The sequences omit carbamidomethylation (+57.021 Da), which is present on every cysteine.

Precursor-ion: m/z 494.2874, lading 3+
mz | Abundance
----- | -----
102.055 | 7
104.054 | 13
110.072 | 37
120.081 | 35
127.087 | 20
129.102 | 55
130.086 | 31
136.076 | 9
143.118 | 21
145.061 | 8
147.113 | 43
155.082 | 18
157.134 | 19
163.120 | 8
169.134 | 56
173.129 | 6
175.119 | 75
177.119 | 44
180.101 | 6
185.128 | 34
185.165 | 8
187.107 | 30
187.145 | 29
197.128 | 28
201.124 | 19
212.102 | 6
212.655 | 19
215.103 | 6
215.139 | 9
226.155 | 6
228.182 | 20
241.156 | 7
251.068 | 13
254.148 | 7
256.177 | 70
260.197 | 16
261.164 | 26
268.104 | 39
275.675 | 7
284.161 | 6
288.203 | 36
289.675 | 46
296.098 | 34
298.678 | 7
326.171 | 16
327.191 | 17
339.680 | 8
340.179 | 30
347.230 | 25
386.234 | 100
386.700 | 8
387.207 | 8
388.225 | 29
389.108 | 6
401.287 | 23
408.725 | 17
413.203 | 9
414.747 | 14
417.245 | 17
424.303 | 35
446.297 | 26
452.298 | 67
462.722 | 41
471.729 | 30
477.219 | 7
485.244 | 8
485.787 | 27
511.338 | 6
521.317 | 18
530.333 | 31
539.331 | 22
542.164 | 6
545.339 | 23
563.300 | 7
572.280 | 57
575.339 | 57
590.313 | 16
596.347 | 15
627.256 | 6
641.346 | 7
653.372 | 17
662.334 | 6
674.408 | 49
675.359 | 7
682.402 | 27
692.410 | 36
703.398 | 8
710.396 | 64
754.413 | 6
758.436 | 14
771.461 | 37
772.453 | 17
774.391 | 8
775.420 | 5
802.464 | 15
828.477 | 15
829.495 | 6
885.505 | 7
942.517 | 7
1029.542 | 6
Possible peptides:
- RVPVSGGGPVEVSLK [0.99]
PTMs: none | Formula: C65H113N19O20 | Matched intensity: 46% | Bond coverage: 13 of 14 | Taxon: Myxococcus xanthus | Order not fixed by the main ion series: R1-V2
Labelled peaks: [(102.055, "imm. E"), (129.102, "y1-H2O"), (130.086, "y1-NH3"), (147.113, "y1"), (177.119, "b3 2+"), (212.102, "int(GGP)"), (215.139, "y4-NH3 2+"), (228.182, "a2"), (254.148, "int(GPV)"), (256.177, "b2"), (260.197, "y2"), (261.164, "b5-H2O 2+"), (284.161, "int(PVS)"), (289.675, "b6-H2O 2+"), (298.678, "b6 2+"), (326.171, "int(PVE)"), (327.191, "b7 2+"), (347.230, "y3"), (386.234, "y7 2+"), (414.747, "y8 2+"), (424.303, "a4"), (446.297, "y4"), (452.298, "b4"), (511.338, "a5"), (521.317, "b5-H2O"), (539.331, "b5"), (575.339, "y5"), (596.347, "b6"), (653.372, "b7"), (674.408, "y6"), (682.402, "a8"), (710.396, "b8"), (771.461, "y7"), (828.477, "y8"), (885.505, "y9"), (942.517, "y10")]

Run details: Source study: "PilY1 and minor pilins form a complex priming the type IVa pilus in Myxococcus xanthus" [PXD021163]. The sample is from Myxococcus xanthus DK 1622. Conditions of this sample: strain: DK1622 derivative. Proteins were subjected to digestion with trypsin. These spectra were measured on Q Exactive.